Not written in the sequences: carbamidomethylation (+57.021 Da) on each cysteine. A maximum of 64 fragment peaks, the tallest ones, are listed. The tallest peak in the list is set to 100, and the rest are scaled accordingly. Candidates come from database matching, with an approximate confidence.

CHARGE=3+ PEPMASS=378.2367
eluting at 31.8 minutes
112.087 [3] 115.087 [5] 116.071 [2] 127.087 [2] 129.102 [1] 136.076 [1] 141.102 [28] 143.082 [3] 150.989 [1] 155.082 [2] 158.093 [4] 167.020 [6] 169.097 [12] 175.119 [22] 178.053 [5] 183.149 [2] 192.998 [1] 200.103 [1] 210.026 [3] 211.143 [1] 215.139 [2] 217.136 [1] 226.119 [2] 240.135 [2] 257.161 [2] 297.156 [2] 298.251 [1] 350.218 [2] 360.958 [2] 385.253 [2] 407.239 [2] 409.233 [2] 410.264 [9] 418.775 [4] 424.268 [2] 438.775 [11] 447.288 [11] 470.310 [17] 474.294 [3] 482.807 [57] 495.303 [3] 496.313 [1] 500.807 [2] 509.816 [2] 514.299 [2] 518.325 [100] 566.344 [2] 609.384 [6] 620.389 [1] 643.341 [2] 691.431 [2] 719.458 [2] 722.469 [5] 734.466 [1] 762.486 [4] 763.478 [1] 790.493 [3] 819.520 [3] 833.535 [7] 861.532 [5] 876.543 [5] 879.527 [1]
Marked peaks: 175.119 -> y(1) +R, 470.310 -> y(4) +PVV, 418.775 -> y(7)^2 +PLR, 447.288 -> y(8)^2 +G, 482.807 -> y(9)^2 +A, 518.325 -> y(10)^2 +A, 169.097 -> b(2) +PA, 240.135 -> b(3) +A, 297.156 -> b(4) +G, 158.093 -> y(1)-NH3, 257.161 -> y(2)-NH3, 609.384 -> y(5)-NH3, 722.469 -> y(6)-NH3, 819.520 -> y(7)-NH3, 410.264 -> y(7)-NH3^2, 876.543 -> y(8)-NH3, 438.775 -> y(8)-NH3^2, 474.294 -> y(9)-NH3^2, 509.816 -> y(10)-NH3^2, 141.102 -> a(2), 115.087 -> AA-CO internal, 127.087 -> GP-CO internal, 143.082 -> AA internal, 155.082 -> GP internal, 183.149 -> PL-CO internal, 200.103 -> AAG internal, 211.143 -> PL internal, 226.119 -> AGP internal, 424.268 -> GPLR internal, 112.087 -> immonium R-NH3
Rank 1: PAAGPLRPVVR (high)
PTMs: none; Formula: C51H89N17O12; Calculated monoisotopic mass: 1131.6877 Da; Precursor mass error: +0.5 ppm; Backbone bonds with an ion: 6 of 10; Observed mass: 1131.688 Da

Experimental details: The sample was digested using trypsin. Mass spectrometer Q Exactive, fragmentation HCD.